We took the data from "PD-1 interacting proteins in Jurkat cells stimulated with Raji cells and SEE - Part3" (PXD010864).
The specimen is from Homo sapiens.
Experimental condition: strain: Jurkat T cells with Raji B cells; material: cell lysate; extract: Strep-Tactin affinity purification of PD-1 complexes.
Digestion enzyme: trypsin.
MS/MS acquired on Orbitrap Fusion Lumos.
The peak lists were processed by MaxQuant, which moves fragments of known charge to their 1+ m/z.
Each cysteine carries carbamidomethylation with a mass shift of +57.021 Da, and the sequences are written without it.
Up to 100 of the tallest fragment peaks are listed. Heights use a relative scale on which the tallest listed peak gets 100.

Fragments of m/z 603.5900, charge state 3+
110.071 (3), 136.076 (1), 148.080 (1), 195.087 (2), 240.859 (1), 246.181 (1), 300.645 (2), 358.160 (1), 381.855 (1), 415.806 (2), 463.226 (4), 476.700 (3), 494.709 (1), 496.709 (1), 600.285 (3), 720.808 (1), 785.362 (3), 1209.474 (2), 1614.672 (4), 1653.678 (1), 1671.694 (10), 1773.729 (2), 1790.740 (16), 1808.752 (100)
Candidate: HGSSSGSSSSYGQHGSGSR (strong, 90%)
PTMs: none
Elemental formula: C69H105N27O31
Theoretical neutral mass: 1807.7470 Da
Precursor error: +0.7 ppm
Bond coverage: 6 of 18
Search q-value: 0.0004
Protein's organism: Homo sapiens
Ions assigned:
* 463.226 = y5+
* 600.285 = y6+
* 300.645 = y6++
* 785.362 = y8+
* 720.808 = y15++
* 1614.672 = y17+
* 1671.694 = y18+
* 195.087 = b2+
* 1209.474 = b13+
* 1653.678 = y18-H2O+
* 1808.752 = parent+
* 110.071 = imm H
* 136.076 = imm Y